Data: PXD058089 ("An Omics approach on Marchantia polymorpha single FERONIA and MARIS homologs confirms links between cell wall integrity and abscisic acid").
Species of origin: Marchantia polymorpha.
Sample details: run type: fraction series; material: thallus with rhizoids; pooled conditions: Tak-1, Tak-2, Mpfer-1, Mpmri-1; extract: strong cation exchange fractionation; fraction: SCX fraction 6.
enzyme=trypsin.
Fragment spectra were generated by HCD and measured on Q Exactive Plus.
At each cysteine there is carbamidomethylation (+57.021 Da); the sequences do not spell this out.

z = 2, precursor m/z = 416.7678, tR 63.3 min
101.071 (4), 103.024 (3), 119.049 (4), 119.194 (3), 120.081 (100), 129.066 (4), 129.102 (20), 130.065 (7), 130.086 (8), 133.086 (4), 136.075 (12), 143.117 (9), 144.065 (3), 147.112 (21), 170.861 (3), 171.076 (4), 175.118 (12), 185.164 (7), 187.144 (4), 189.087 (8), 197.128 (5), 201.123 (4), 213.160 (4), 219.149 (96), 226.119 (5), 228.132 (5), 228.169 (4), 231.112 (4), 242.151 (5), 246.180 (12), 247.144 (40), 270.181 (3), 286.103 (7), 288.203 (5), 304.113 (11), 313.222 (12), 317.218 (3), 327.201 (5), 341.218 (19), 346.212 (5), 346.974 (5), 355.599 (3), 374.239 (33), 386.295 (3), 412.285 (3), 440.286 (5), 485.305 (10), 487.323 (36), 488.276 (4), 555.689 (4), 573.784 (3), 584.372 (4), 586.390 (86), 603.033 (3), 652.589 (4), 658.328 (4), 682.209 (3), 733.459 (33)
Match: VFVIGAVK
Estimated probability: 0.99
Competing matches: -
Precursor mass error: -0.9 ppm
Cleavages seen: 7 of 7
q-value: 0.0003
Source protein: 3'-5' exonuclease domain-containing protein (AXG93_1860s1420, A0A176VG23)
Position in protein: 404-411
Order not fixed by the main ion series: none
Identified fragments:
101.071 4 internal GA-CO
103.024 3 n/a
119.049 4 n/a
119.194 3 n/a
120.081 100 imm. F
129.066 4 internal GA
129.102 20 y1-H2O
130.065 7 n/a
130.086 8 y1-NH3
133.086 4 n/a
136.075 12 n/a
143.117 9 n/a
144.065 3 n/a
147.112 21 y1
170.861 3 n/a
171.076 4 n/a
175.118 12 n/a
185.164 7 internal VI-CO
187.144 4 n/a
189.087 8 n/a
197.128 5 n/a
201.123 4 n/a
213.160 4 internal VI
219.149 96 a2
226.119 5 n/a
228.132 5 internal GAV
228.169 4 y2-H2O
231.112 4 n/a
242.151 5 internal IGA
246.180 12 y2
247.144 40 b2
270.181 3 internal VIG
286.103 7 n/a
288.203 5 n/a
304.113 11 n/a
313.222 12 n/a
317.218 3 y3
327.201 5 n/a
341.218 19 internal VIGA
346.212 5 b3
346.974 5 n/a
355.599 3 n/a
374.239 33 y4
386.295 3 n/a
412.285 3 n/a
440.286 5 n/a
485.305 10 n/a
487.323 36 y5
488.276 4 n/a
555.689 4 n/a
573.784 3 n/a
584.372 4 n/a
586.390 86 y6
603.033 3 n/a
652.589 4 n/a
658.328 4 n/a
682.209 3 n/a
733.459 33 y7